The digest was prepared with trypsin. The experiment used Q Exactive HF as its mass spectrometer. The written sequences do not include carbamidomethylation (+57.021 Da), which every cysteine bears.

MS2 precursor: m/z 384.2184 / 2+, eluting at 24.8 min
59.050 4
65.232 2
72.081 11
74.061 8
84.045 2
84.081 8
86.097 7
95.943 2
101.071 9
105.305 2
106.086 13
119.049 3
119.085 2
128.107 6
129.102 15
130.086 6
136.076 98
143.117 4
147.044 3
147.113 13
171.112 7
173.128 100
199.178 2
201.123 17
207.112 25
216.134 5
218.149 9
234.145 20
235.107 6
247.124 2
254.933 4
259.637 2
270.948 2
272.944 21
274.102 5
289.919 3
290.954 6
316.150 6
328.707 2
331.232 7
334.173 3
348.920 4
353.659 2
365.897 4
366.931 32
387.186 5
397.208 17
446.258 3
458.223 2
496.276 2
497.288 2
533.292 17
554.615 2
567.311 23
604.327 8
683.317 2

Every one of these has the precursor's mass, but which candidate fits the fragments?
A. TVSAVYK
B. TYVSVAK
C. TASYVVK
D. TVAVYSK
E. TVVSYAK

Best fit: D
For the b and y ions, the match counts are 3 for A, 2 for B, 1 for C, 6 for D and 4 for E.

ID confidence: 0.99
Fragment matches: y1+ +K (147.113) | y2+ +S (234.145) | y3+ +Y (397.208) | y4+ +V (496.276) | y5+ +A (567.311) | b2+ +TV (201.123) | y1-H2O+ (129.102) | y1-NH3+ (130.086) | y2-H2O+ (216.134) | a1+ (74.061) | a2+ (173.128) | int. VA-CO (143.117) | int. VA (171.112) | int. AVY (334.173) | imm V (72.081) | imm K-NH3 (84.081) | imm Y (136.076)
Probable second peptide in the scan: YASDLAK (2+), giving y2+ (218.149) | b2+ (235.107) | y3+ (331.232) | y4+ (446.258) | y5+ (533.292) | y6+ (604.327)